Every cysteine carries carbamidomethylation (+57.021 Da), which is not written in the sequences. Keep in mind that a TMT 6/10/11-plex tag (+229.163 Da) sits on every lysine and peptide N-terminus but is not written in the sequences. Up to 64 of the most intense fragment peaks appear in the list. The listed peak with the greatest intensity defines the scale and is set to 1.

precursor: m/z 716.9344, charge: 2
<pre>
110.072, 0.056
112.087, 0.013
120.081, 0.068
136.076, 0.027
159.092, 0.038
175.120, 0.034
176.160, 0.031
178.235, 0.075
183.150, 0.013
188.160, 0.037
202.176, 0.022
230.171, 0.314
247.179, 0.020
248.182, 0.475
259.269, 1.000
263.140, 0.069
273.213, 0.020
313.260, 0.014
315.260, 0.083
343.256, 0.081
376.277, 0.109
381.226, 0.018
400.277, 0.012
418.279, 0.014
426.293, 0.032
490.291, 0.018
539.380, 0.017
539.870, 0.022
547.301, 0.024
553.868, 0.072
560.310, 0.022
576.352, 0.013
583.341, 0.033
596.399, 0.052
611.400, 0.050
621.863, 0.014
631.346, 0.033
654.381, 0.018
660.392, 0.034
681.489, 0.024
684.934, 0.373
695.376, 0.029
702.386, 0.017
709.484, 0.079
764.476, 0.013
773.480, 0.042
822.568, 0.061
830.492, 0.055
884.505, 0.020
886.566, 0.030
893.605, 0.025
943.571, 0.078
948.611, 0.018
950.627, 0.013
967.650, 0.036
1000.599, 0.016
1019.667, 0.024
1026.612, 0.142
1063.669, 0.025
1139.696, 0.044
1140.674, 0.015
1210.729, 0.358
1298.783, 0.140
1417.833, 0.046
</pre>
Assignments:
ion	m/z
y2	263.140
y5	547.301
y8	830.492
y9	943.571
b1	343.256
b2	490.291
b4	660.392
b5	773.480
b6	886.566
y10-CH4SO	1026.612
b2-CH4SO	426.293
b3-CH4SO	539.380
b4-CH4SO	596.399
b5-CH4SO	709.484
b6-CH4SO	822.568
b7-CH4SO	893.605
b8-CH4SO	950.627
a1	315.260
parent-CH4SO++	684.934
R-NH3 immonium	112.087
F immonium	120.081
tag ion	230.171
Match: LM(+15.99)LGILAGRPF 70%
Neutral mass: 1431.854 Da

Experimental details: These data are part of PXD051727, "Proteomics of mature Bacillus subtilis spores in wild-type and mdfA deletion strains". Source organism: Bacillus subtilis PY79. Sample conditions: strain: PY79; material: mature spores; extract: high pH reversed-phase peptide fraction; fraction: 8. The peptides come from proteins digested with trypsin. MS instrument: Orbitrap Fusion.